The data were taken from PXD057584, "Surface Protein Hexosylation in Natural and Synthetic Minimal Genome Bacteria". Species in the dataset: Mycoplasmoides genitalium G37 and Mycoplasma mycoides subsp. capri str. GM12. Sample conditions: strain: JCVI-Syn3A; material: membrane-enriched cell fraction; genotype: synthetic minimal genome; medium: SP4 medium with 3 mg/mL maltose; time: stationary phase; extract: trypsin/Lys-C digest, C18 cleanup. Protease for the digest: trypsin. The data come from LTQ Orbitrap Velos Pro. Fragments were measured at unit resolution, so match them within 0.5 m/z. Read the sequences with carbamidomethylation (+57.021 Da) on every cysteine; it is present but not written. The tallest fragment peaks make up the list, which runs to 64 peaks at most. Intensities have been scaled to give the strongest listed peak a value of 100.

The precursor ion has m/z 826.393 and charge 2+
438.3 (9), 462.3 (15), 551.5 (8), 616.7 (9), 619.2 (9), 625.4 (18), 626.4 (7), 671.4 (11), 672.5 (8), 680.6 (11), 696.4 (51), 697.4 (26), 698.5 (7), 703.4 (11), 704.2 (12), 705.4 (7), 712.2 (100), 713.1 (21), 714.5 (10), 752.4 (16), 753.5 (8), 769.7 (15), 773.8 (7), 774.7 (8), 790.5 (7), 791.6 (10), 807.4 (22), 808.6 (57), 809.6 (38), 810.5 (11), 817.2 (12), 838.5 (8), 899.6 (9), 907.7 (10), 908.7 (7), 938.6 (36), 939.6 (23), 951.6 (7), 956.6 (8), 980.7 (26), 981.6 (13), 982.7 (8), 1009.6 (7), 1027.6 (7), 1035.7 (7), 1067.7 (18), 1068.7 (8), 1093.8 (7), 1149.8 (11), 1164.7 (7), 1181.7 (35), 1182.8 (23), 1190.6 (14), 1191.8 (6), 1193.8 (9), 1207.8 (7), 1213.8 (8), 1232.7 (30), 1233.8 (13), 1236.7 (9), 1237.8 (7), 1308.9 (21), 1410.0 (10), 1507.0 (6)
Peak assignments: 696.4: y6, 938.6: y8, 1181.7: y10, 939.6: y8 13C, 1182.8: y10 13C, 807.4: y7-H2O, 625.4: y5, 1067.7: y9, 462.3: y4, 1190.6: b10, 714.5: b6, 1068.7: y9 13C, 956.6: b8, 1164.7: y10-NH3, 1027.6: b9, 626.4: y5 13C, 1009.6: b9-H2O, 1191.8: b10 13C
Rank 1: ELDINEIEAYNSNK, 0.99
Mods: none
Calculated monoisotopic mass: 1650.7737 Da
Explained intensity: 32%
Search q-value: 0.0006